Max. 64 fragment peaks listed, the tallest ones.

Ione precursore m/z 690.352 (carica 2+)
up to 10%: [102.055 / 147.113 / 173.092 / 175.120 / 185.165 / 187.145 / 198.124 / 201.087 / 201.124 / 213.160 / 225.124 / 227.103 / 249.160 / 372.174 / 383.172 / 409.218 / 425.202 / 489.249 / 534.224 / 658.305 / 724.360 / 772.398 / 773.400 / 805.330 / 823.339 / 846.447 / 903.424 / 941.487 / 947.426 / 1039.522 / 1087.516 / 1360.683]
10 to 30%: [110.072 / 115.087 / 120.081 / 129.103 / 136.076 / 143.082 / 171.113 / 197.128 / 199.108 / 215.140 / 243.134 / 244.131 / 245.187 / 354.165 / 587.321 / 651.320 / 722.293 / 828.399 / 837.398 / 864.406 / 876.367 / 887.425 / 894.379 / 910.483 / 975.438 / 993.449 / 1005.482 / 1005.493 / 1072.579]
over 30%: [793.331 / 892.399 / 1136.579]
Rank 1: AATPEGM(ox)GPHAVIL - favoured, 75%; or anything else - outside chance, 25%
Neutral mass: 1378.689 Da
Assignments: 245.187 y2, 910.483 y9, 1039.522 y10, 1136.579 y11, 143.082 b2, 244.131 b3, 1072.579 y11-CH4SO, 115.087 a2, 102.055 imm E, 110.072 imm H

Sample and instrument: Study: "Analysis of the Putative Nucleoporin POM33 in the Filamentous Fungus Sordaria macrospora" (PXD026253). Species sampled: Sordaria macrospora. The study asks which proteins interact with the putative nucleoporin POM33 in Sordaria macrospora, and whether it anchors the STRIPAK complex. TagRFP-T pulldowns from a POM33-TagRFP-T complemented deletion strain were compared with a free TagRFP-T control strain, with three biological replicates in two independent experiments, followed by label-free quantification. The enzyme used for digestion was trypsin. Analysis was carried out on Q Exactive HF. Processing: isotope clusters collapsed and converted to charge 1; other peaks left as measured.